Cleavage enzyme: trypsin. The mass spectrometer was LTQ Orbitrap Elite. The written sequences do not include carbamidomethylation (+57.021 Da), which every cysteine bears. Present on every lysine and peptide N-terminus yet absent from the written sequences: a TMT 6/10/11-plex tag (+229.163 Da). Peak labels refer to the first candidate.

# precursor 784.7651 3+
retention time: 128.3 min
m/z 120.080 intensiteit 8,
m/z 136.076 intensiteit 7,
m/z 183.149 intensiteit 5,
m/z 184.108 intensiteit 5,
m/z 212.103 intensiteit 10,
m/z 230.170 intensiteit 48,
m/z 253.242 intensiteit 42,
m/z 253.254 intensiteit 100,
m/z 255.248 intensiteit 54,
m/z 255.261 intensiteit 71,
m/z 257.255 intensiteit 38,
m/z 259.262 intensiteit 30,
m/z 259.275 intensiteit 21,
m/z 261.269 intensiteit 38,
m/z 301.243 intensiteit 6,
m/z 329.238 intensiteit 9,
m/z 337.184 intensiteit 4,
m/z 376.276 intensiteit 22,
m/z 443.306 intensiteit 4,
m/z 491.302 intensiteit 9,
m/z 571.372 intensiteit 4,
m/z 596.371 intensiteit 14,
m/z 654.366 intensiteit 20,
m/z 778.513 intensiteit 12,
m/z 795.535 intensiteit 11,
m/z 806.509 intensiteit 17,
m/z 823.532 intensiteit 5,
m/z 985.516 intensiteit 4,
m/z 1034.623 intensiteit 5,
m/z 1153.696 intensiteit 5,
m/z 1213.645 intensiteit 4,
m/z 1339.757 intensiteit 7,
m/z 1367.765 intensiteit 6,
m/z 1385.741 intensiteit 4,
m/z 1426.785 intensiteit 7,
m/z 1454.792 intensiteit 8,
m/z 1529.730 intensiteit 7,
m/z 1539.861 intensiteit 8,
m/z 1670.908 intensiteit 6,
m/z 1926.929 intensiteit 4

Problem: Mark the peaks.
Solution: 376.276 y1 +K; 491.302 y2 +D; 654.366 y3 +Y; 985.516 y6 +SLM; 1529.730 y11; 329.238 b1 +V; 823.532 b5; 1034.623 b7 +PN; 1367.765 b10 +FGE; 1454.792 b11 +S; 596.371 b3-NH3; 806.509 b5-NH3; 301.243 a1; 795.535 a5; 1339.757 a10; 120.080 imm(F); 136.076 imm(Y); 230.170 intact tag

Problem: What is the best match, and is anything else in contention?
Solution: VQRPIPNFGESLMYDK
Reliability: 99%

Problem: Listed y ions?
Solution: y1, y2, y3, y6 and y11.

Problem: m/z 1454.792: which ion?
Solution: The annotation at m/z 1454.792 is b11, which stands for the first 11 residues (VQRPIPNFGES), charge 1+.

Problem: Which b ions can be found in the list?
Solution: b1, b5, b7, b10 and b11.